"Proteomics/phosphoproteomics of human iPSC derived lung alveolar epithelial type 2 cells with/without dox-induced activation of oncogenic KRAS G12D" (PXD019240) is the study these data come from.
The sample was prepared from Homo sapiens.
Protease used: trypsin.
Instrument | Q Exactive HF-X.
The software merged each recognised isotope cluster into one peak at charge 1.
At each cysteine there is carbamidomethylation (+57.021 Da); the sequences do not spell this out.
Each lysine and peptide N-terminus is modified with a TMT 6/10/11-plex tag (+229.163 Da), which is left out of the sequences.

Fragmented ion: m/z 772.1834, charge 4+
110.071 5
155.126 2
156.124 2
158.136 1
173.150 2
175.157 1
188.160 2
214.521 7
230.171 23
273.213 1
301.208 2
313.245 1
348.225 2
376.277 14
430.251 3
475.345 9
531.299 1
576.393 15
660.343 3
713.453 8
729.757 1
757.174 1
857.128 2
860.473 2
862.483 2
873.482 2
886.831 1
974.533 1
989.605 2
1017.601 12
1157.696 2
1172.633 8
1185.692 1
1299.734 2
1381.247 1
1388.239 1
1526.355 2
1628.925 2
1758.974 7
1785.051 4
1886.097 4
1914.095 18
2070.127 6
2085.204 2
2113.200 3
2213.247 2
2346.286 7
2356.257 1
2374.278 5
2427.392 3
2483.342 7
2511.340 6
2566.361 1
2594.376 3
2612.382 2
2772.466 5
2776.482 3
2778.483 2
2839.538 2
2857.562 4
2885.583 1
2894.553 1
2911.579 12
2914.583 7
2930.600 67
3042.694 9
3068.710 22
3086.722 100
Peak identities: 376.277 y1 +K; 475.345 y2 +V; 576.393 y3 +T; 713.453 y4 +H; 873.482 y5 +C; 974.533 y6 +T; 1172.633 y8 +PT; 301.208 b1 +A; 430.251 b2 +E; 531.299 b3 +T; 660.343 b4 +E; 1017.601 b5 +K; 1185.692 b7 +PA; 1299.734 b8 +N; 1785.051 b10 +QK; 1914.095 b11 +E; 2213.247 b14 +PTT; 348.225 y4-H2O++; 2356.257 b15-NH3; 2594.376 b17-NH3; 273.213 a1; 989.605 a5; 1157.696 a7; 1886.097 a11; 110.071 imm(H); 230.171 whole tag
Match: AETEKPANQKEPTTCHTVK 99%
Modifications: only the fixed ones; Chemical formula: C122[13C]16H229N31[15N]4O41S; Matched intensity: 32%; Cleavages seen: 15 of 18; Protein's organism: Homo sapiens